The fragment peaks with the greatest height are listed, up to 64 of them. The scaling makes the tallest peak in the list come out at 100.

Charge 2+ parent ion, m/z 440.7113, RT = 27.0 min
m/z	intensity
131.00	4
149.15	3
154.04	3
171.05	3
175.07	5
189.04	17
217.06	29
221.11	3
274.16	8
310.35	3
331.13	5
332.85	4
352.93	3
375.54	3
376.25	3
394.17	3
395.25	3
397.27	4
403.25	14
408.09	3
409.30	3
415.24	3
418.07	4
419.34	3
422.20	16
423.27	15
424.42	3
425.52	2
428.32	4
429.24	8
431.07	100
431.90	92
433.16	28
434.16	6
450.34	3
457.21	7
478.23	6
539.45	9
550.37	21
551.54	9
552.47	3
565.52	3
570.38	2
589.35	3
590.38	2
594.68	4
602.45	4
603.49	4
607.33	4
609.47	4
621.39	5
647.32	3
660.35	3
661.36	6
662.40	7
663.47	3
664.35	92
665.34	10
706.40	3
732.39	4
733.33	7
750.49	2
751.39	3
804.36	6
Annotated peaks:
ion	m/z
y1	175.07
y2	274.16
y3	403.25
y4	550.37
y5	664.35
b2	217.06
b3	331.13
b4	478.23
b5	607.33
b6	706.40
y5-NH3	647.32
a2	189.04
y4 isotope	551.54
y5 isotope	665.34
First choice: SENFEVR [confident]
Modifications: none | Chemical formula: C37H57N11O14 | Theoretical neutral mass: 879.4086 Da | Precursor mass error: -0.7 ppm | Explained intensity: 35% | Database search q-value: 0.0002 | Protein: Coenzyme F420:L-glutamate ligase-like domain-containing protein (CD630_19530, Q187R2) | Protein positions: 37-43 | Species: Clostridioides difficile | Neutral mass: 879.408 Da | Residues the ladder does not order: S1-E2

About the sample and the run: Material from Clostridioides difficile 630 was analysed. Conditions of this sample: strain: 630Δerm; material: cells; extract: cytosolic protein fraction; medium: brain heart infusion (BHI) complex medium; time: late exponential phase; internal standard: 15N-labelled cells grown on 15N-CDCM. Digestion enzyme: trypsin. MS2 spectra: CID, acquired on LTQ Orbitrap Velos. Fragment m/z values are accurate only to about 0.5.